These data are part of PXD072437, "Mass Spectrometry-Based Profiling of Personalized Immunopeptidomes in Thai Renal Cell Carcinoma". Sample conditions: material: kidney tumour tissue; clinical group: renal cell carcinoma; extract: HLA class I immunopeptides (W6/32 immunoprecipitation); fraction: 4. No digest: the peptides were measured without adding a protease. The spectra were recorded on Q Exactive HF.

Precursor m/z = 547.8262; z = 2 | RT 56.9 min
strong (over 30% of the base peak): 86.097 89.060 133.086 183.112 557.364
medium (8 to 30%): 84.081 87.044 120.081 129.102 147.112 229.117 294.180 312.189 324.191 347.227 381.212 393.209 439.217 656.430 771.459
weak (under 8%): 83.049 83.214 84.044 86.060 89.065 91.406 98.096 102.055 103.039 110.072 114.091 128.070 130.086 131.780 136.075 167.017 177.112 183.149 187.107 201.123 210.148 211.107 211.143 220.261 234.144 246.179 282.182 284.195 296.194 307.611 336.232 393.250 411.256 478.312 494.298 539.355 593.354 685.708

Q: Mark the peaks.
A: 147.11 y1 +K; 246.18 y2 +V; 347.23 y3 +T; 557.36 y5 +PL; 656.43 y6 +V; 771.46 y7 +D; 211.11 b2 +(pyro)-QV; 324.19 b3 +L; 439.22 b4 +D; 129.10 y1-H2O; 130.09 y1-NH3; 539.36 y5-H2O; 84.04 a1; 183.11 a2; 296.19 a3; 183.15 int(PL-CO); 201.12 int(TV); 211.14 int(PL); 229.12 int(LD); 294.18 int(PLT-H2O); 312.19 int(PLT); 411.26 int(VPLT); 84.08 K-NH3 immonium; 86.10 L/I immonium

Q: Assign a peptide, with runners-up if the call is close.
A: (pyro)-QVLDVPLTVK
P(correct): 0.99
Alternative assignments: n/a

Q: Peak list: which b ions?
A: b2, b3 and b4.